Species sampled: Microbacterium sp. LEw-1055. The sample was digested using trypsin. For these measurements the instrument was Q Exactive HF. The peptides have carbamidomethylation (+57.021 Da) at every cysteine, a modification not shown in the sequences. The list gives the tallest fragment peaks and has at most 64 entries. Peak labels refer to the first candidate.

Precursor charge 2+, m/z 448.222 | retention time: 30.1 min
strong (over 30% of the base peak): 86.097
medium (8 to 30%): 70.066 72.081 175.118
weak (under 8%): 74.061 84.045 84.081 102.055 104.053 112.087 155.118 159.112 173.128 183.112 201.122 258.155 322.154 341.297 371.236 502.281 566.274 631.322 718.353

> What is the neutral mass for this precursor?
In daltons, 894.429, from (m/z − 1.00728) × 2.

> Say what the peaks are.
84.045	imm. E-18
86.097	imm. L/I
102.055	imm. E
104.053	imm. M
112.087	imm. R-17
173.128	a2
175.118	y1
183.112	b2-18
201.122	b2
258.155	y2-64
322.154	y2
502.281	y4-64
566.274	y4
631.322	y5-64
718.353	y6-64

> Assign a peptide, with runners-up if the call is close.
LSEMIM[Oxidation]R
Probability: 0.90
Lower-ranked matches: LSEM[Oxidation]IMR - 0.05